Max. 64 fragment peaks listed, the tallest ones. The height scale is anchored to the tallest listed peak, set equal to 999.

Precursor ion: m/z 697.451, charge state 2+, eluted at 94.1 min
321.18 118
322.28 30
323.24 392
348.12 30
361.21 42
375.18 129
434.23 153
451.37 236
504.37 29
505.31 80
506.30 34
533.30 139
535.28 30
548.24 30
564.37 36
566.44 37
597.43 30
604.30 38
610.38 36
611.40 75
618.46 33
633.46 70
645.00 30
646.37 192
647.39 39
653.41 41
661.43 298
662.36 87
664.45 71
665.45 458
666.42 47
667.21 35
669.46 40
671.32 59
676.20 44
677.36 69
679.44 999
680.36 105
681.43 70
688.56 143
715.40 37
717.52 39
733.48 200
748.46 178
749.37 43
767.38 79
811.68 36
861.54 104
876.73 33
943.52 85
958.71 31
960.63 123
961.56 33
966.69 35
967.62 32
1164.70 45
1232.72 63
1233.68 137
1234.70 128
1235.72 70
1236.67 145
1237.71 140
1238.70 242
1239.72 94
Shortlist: {"(+304.21)-EVLSPLK(+304.21)": "almost certain, 99%"}
PTMs: a TMTpro tag on the N-terminus and a TMTpro tag on K7
Calculated mass: 1392.8837 Da
Intensity explained: 35%
Bond coverage: 6 of 6
Taxon: Homo sapiens
Measured neutral mass: 1392.887 Da
Stretches of unproven order: none
Peak assignments:
375.18	y4^2+
434.23	b1
451.37	y1
505.31	a2
533.30	b2
564.37	y2
618.46	a3
646.37	b3
647.39	b3 isotope
661.43	y3
662.36	y3 isotope
688.56	prec-H2O^2+
715.40	b4-H2O
733.48	b4
748.46	y4
749.37	y4 isotope
861.54	y5
943.52	b6
960.63	y6
961.56	y6 isotope

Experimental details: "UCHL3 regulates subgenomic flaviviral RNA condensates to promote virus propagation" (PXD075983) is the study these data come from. Organism: Homo sapiens. Sample conditions: strain: HEK293; material: streptavidin pulldown of cell lysate; extract: biotinylated proteins (BASU proximity labelling, streptavidin enrichment); mixed conditions: ZIKV sfRNA-BoxB or control RNA motif, Zika virus or mock infection. For digestion, trypsin was used. Instrument: Q Exactive HF, CID. MS2 resolution: low (0.5 m/z tolerance).